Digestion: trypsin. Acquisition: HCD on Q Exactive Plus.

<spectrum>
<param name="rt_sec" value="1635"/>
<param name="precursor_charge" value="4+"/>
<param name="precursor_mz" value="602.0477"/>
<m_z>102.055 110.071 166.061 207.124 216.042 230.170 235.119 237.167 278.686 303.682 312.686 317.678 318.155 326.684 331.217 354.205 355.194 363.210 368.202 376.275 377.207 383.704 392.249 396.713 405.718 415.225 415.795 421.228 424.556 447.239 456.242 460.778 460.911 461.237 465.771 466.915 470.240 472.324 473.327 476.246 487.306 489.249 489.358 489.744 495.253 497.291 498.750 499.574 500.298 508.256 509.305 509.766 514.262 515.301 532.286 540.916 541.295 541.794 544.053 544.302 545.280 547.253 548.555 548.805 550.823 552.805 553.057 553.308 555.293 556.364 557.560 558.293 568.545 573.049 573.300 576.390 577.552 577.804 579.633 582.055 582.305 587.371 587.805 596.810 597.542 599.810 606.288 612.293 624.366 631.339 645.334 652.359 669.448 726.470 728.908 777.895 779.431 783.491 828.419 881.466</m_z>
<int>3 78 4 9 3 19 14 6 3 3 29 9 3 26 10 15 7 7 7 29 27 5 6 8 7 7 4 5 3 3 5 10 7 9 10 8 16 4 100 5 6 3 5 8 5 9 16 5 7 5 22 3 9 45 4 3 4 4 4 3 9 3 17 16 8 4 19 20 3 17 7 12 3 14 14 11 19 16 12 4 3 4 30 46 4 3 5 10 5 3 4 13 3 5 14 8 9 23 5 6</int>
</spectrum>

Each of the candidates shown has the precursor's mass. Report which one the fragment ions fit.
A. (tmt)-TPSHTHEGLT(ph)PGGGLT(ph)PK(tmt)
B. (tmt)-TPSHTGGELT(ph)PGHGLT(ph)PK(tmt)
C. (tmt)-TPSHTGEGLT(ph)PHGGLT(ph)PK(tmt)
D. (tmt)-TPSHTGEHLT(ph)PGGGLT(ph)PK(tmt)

Option: C; peptide: (tmt)-TPSHTGEGLT(ph)PHGGLT(ph)PK(tmt). Count of matched b and y ions: 9 for A, 13 for B, 15 for C and 11 for D.

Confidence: secure, 99%
Assignments: 376.275 = y1 | 473.327 = y2 | 237.167 = y2(2+) | 881.466 = y6 | 509.766 = y7(2+) | 558.293 = y8(2+) | 331.217 = b1 | 515.301 = b3 | 652.359 = b4 | 326.684 = b4(2+) | 377.207 = b5(2+) | 405.718 = b6(2+) | 470.240 = b7(2+) | 498.750 = b8(2+) | 555.293 = b9(2+) | 556.364 = y3-H3PO4 | 278.686 = y3-H3PO4(2+) | 669.448 = y4-H3PO4 | 726.470 = y5-H3PO4 | 783.491 = y6-H3PO4 | 392.249 = y6-H3PO4(2+) | 460.778 = y7-H3PO4(2+) | 509.305 = y8-H3PO4(2+) | 599.810 = y9-H3PO4(2+) | 777.895 = y13-H3PO4(2+) | 828.419 = y14-H3PO4(2+) | 497.291 = b3-H2O | 317.678 = b4-H2O(2+) | 368.202 = b5-H2O(2+) | 396.713 = b6-H2O(2+) | 461.237 = b7-H2O(2+) | 489.744 = b8-H2O(2+) | 596.810 = b10-H3PO4(2+) | 645.334 = b11-H3PO4(2+) | 487.306 = a3 | 624.366 = a4 | 577.552 = prec-H3PO4(4+) | 597.542 = prec-H2O(4+) | 207.124 = int. PH-CO | 235.119 = int. PH | 102.055 = imm(E) | 110.071 = imm(H) | 230.170 = tag ion | 577.804 = prec-H3PO4(4+) 13C